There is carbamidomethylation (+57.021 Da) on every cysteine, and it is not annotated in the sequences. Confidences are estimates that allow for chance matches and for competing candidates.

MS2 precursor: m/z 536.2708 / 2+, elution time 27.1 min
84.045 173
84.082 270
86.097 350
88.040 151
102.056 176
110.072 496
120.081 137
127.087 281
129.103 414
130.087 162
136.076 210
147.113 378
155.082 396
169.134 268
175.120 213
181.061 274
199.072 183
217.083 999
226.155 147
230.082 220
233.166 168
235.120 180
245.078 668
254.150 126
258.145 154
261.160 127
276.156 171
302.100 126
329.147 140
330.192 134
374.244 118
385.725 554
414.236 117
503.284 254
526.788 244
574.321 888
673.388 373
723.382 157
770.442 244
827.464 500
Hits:
1. DEGPVAEQVK	99%
Error: +2.5 ppm
Share of listed intensity explained: 66%
Backbone bonds with an ion: 7 of 9
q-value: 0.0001
Protein match: Ataxin-2-like protein (ATXN2L, Q8WWM7)
Protein positions: 646-655
Species: Homo sapiens
Precursor neutral mass: 1070.527 Da
Residues whose order the peaks leave open: D1-E2, Q8-V9
Peak labels: 147.113: y1, 374.244: y3, 503.284: y4, 574.321: y5, 673.388: y6, 770.442: y7, 385.725: y7^2+, 827.464: y8, 414.236: y8^2+, 245.078: b2, 302.100: b3, 129.103: y1-18, 130.087: y1-17, 88.040: a1, 217.083: a2, 127.087: int. GP-28, 155.082: int. GP, 254.150: int. GPV, 329.147: int. AEQ, 84.045: Imm-E-18, 84.082: Imm-K-17, 102.056: Imm-E

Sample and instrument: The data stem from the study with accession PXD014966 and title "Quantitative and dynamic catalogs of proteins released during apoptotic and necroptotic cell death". Organism(s): Homo sapiens. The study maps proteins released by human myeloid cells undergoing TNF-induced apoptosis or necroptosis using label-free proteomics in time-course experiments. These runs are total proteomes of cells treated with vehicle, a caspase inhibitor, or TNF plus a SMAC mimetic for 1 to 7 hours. Recorded for this sample: time: 7 h; method: label-free. Digestion protease: trypsin. Fragmented by HCD.